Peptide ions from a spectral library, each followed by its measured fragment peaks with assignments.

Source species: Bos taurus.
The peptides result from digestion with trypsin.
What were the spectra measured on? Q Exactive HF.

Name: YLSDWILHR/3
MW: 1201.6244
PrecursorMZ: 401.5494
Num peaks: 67
84.081 4
86.097 48 imm L/I
91.055 4
99.894 1
110.071 3 imm H
115.050 1
119.050 3
120.081 2
129.103 2
130.066 3
131.082 1
132.081 1
136.076 100 imm Y
136.093 1
147.044 3
156.593 2 y2²⁺
157.061 5
158.092 1 y1-NH3
159.092 32 imm W
173.129 4 int. LS-CO
175.072 4 int. SD-CO
175.119 21 y1
187.087 3
201.123 3 int. LS
203.066 5 int. SD
212.971 1
213.135 2 y3²⁺
244.165 5
249.160 31 a2
251.150 2 int. LH
255.151 1
272.176 5 int. WI-CO
274.118 3 int. DW-CO
277.154 3 b2
284.104 1
295.152 2 y2-NH3
298.140 2 int. LSD-H2O
300.169 1 int. WI
302.114 3 int. DW
312.178 16 y2
316.151 2 int. LSD
354.202 5 y5-NH3²⁺
361.141 1
362.717 8 y5²⁺
371.135 3 int. SDW-H2O
389.146 9 int. SDW
390.217 1
408.233 2 y3-NH3
420.229 3 y6²⁺
425.262 41 y3
455.239 1
463.745 10 y7²⁺
468.739 1
474.231 1
479.211 2 b4
502.230 4 int. LSDW
518.298 2
520.286 2 y8²⁺
521.310 1
538.347 24 y4
585.363 2
617.373 1
637.302 1
724.426 12 y5
822.408 1
839.452 5 y6
926.488 5 y7
Chance of being right: 0.99

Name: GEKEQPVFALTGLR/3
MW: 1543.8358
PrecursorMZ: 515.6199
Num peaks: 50
110.071 29
115.086 16
120.081 100 imm F
129.066 17
129.102 70
130.087 27
135.258 14
136.075 61
147.113 41
157.133 24
159.077 32 a2
167.081 16
169.133 19
175.119 67 y1
185.165 28
187.071 17 b2
199.108 15
199.179 19
201.124 55
203.334 17
212.956 33
212.978 31
215.139 25
228.136 15
231.098 23
272.092 16
288.202 18 y2
302.197 20
303.572 18
335.163 17 b6²⁺
345.224 21 y3
370.701 32
403.238 16
408.149 16
421.341 18
432.616 15
446.272 44 y4
485.255 34
500.264 29
506.265 19
506.765 26
559.362 39 y5
572.268 42 b5
629.300 28
630.397 32 y6
662.402 27
775.472 17
777.452 94
778.464 33
939.418 25
Chance of being right: 0.99

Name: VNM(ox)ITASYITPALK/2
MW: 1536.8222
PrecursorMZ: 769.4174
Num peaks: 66
109.485 4
120.048 9
129.102 12 y1-H2O
130.086 6 y1-NH3
136.074 8 imm Y
141.102 4 int. PA-CO
147.112 17 y1
169.097 9 int. PA
171.113 5
173.091 8 int. TA
173.129 5
175.119 7
181.061 5
185.165 4
186.124 5 a2
194.537 4
197.092 6 b2-NH3
201.123 6
214.118 37 b2
216.097 11
229.118 5
233.132 30 int. M(ox)I-CO
234.129 4
260.196 11 y2
261.125 11 int. M(ox)I
262.085 26 int. NM(ox)
269.161 14
282.182 9 int. PAL
287.134 12
297.158 11
303.564 8
331.233 5 y3
344.124 5 b3-NH3
344.165 5
361.153 69 b3
362.165 15
365.219 13
375.168 12 int. NM(ox)I
383.227 5 int. ITPA
405.175 6
428.286 100 y4
429.214 11
446.242 6
458.206 6
476.212 5
494.256 6
521.284 5
529.241 7
529.333 28 y5
548.801 4
583.287 8
591.305 5
591.801 5
631.350 6
642.416 15 y6
737.416 7 precursor-CH4SO²⁺
805.473 18 y7
884.441 13
892.513 35 y8
945.712 6
963.547 35 y9
1046.578 7 y10-H2O
1064.601 78 y10
1177.674 24 y11
1181.598 23
1324.671 5
Chance of being right: 0.99